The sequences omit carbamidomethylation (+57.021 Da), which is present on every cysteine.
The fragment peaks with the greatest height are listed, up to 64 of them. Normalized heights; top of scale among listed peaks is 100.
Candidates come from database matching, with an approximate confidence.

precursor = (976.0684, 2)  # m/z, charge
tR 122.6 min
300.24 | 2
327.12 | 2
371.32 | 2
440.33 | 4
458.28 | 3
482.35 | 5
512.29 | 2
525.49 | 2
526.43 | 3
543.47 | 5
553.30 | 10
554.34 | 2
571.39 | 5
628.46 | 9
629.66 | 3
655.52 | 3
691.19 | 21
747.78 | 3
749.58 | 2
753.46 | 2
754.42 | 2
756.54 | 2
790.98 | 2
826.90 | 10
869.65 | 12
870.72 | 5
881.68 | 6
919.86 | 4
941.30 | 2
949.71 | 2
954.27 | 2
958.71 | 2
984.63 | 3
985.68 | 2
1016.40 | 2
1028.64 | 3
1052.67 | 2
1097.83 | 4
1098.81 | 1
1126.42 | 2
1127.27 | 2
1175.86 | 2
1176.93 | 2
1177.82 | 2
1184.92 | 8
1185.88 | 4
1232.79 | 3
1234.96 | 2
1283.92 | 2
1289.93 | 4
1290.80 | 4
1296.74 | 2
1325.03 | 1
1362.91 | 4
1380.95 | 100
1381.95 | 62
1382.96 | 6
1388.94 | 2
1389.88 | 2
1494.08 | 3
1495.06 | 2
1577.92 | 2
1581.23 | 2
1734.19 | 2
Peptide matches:
1. IWASIPVSIDLKPIAEAK (0.99)
Elemental formula: C92H151N21O25; Calculated monoisotopic mass: 1950.1190 Da; Mass error: +1.7 ppm; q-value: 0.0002; From protein: Alanine--tRNA ligase (alaS, O34526); Protein positions: 622-639; Taxon: Bacillus subtilis; Precursor neutral mass: 1950.122 Da; Order not fixed by the main ion series: P13-E16, A17-K18
Peak identities:
* 1380.95 = y13
* 1381.95 = y13 M+1
* 691.19 = y13(2+)
* 869.65 = y8
* 553.30 = b5-18
* 826.90 = y16(2+)
* 628.46 = y6
* 1184.92 = y11
* 571.39 = b5
* 543.47 = a5
* 870.72 = y8 M+1
* 1097.83 = y10
* 919.86 = y17(2+)
* 440.33 = b4-18
* 1362.91 = y13-18
* 1185.88 = y11 M+1
* 458.28 = b4
* 984.63 = y9
* 747.78 = y14(2+)
* 1494.08 = y14
* 1283.92 = y12
* 790.98 = y15(2+)
* 756.54 = y7
* 371.32 = b3
* 1734.19 = b16
* 300.24 = b2
* 554.34 = b5-18 M+1
* 985.68 = y9 M+1
* 1495.06 = y14 M+1
* 1098.81 = y10 M+1

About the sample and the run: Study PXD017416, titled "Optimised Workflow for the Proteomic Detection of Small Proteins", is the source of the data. In terms of species, the sample is from Bacillus subtilis subsp. subtilis str. 168. Cleavage enzyme: trypsin. The peptide ions were fragmented by CID. Fragments were measured at unit resolution, so match them within 0.5 m/z.